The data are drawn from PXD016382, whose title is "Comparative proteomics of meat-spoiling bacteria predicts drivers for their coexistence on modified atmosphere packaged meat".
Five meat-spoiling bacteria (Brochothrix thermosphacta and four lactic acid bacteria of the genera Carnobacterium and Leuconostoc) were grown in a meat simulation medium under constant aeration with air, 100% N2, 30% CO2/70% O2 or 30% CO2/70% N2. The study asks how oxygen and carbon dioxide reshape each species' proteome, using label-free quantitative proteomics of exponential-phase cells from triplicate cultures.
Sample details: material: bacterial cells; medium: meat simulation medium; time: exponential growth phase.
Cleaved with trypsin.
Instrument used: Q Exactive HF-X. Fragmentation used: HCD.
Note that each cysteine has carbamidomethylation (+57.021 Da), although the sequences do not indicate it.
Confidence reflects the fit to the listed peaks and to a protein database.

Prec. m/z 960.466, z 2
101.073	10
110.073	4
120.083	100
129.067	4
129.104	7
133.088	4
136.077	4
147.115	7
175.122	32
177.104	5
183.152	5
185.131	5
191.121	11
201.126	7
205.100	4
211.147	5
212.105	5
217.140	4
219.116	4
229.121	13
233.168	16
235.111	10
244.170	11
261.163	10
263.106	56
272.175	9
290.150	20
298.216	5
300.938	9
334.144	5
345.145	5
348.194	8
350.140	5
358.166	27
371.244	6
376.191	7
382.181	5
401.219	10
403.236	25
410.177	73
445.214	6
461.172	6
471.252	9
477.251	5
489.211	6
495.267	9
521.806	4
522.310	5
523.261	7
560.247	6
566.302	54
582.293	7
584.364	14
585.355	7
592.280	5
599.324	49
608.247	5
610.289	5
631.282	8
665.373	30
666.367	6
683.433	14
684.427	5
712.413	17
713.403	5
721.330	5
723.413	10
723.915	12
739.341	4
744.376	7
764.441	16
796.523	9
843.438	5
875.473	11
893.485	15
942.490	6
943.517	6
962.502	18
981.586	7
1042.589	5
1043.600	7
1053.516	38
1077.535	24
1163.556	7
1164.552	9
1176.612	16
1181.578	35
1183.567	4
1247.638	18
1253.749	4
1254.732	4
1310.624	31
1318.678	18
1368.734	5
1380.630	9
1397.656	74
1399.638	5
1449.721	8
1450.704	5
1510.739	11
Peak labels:
175.122,y1 +R
290.150,y2 +D
403.236,y3 +L
566.302,y4 +Y
665.373,y5 +V
764.441,y6 +V
893.485,y7 +E
1053.516,y8 +C
1181.578,y9 +Q
1310.624,y10 +E
1397.656,y11 +S
1510.739,y12 +L
263.106,b2 +FD
410.177,b3 +F
523.261,b4 +L
739.341,b6 +SE
875.473,y7-H2O
1164.552,y9-NH3
582.293,y9-H2O²⁺
1380.630,y11-NH3
592.280,b5-H2O
721.330,b6-H2O
235.111,a2
382.181,a3
495.267,a4
201.126,internal-LS
229.121,internal-EV
233.168,internal-FL-CO
261.163,internal-FL
345.145,internal-SEQ
348.194,internal-FLS
376.191,internal-DFL
101.073,immonium Q
120.083,immonium F
136.077,immonium Y
Top hit: FDFLSEQCEVVYLDR
Certainty: probable
Other possibilities: nothing close
PTMs: only the fixed ones
Elemental formula: C86H126N20O28S
Calculated monoisotopic mass: 1918.8771 Da
Backbone bonds with an ion: 13 of 14
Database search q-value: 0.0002
From protein: Glycerol-3-phosphate cytidylyltransferase (tagD, A0A1D2L505)
Species: Brochothrix thermosphacta
Observed mass: 1918.917 Da